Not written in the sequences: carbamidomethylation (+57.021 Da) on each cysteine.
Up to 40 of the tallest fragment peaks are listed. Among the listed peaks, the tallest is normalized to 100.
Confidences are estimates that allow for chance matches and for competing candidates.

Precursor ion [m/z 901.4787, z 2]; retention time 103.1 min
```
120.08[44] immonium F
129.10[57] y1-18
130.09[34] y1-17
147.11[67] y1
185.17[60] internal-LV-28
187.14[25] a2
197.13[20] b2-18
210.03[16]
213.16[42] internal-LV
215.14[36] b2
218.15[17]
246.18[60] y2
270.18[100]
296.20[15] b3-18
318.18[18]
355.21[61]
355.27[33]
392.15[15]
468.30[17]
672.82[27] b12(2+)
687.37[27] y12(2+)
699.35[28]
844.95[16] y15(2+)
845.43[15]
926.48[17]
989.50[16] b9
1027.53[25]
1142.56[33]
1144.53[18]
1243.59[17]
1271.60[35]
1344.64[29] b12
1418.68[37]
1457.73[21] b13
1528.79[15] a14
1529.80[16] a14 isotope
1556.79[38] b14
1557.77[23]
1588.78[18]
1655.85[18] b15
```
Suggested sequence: LTVDAGEFRPEELVVK
Estimated confidence: strong
Mods: none; Calculated monoisotopic mass: 1800.9622 Da; Mass error: -10.7 ppm; From protein: SHSP domain-containing protein (DPMN_007994, A0A9D4RWX0); Position in protein: 210-225; Observed mass: 1800.943 Da; Residues whose order the peaks leave open: V3-D4, A5-R9, P10-E12

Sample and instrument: The sample comes from Dreissena rostriformis bugensis. The sample: material: digestive gland. Protein digestion was performed with trypsin. The mass spectrometer was Q Exactive HF-X.